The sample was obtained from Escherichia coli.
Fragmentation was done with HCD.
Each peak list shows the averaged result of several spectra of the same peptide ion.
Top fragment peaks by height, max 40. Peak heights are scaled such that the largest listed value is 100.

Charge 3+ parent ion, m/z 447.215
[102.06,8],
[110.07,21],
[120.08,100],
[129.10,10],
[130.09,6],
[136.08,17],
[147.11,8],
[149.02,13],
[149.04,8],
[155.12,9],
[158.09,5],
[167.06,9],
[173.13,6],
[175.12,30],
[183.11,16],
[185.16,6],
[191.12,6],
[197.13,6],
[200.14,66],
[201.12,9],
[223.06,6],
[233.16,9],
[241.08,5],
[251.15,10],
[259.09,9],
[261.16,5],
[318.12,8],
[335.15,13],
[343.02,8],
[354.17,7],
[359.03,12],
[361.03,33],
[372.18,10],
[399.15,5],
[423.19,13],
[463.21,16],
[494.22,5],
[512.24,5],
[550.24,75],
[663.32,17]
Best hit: EELSAFLSQC[Carbamidomethyl]R
P(correct): 0.99
Alternatives: none found
Modifications: carbamidomethylation on C10
Chemical formula: C56H90N16O20S
Theoretical neutral mass: 1338.6238 Da
Protein: Glyoxylate/hydroxypyruvate reductase A (ghrA, P75913)
Protein positions: 182-192
Taxon: Escherichia coli
Order taken from the database: L3-F6
Fragment matches:
175.12	y1
335.15	y2
463.21	y3
550.24	y4
663.32	y5
259.09	b2
158.09	y1-NH3
318.12	y2-NH3
241.08	b2-H2O
354.17	b3-H2O
512.24	b5-H2O
102.06	a1
173.13	int. LS-CO
183.11	int. LS-H2O
201.12	int. LS
233.16	int. FL-CO
261.16	int. FL
120.08	F immonium